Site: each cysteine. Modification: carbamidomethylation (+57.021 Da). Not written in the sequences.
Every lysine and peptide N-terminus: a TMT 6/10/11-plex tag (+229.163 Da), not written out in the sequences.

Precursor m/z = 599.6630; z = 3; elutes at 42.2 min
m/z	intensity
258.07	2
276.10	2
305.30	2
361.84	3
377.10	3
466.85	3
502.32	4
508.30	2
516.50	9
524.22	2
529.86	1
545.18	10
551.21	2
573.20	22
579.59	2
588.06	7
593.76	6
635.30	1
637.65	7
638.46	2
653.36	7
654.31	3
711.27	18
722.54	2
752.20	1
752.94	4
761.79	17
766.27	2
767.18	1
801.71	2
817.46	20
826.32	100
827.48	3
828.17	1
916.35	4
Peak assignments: {"276.10": "y2 +EQ", "377.10": "y3 +T", "524.22": "y4 +F", "653.36": "y5 +E", "766.27": "y6 +I", "361.84": "b4^2+", "466.85": "b6^2+ +PL", "516.50": "b7^2+ +V", "573.20": "b8^2+ +I", "637.65": "b9^2+ +E", "711.27": "b10^2+ +F", "761.79": "b11^2+ +T", "826.32": "b12^2+ +E", "593.76": "precursor-H2O^3+", "654.31": "y5 isotope", "767.18": "y6 isotope"}
Suggested sequence: HNQLPLVIEFTEQ (secure)
Error: +0.0 ppm
Explained intensity: 74%
Cleavages seen: 8 of 12
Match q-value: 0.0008
Cleavage: one end was not made by the enzyme
Order not fixed by the main ion series: H1-L4, P5-L6

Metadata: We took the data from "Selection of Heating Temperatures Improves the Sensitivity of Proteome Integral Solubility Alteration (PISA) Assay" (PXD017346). Sample origin: Homo sapiens. Recorded for this sample: material: cell line lysate. The proteins underwent trypsin digestion. Instrument: Orbitrap Fusion, CID. Fragments were measured at unit resolution, so match them within 0.5 m/z.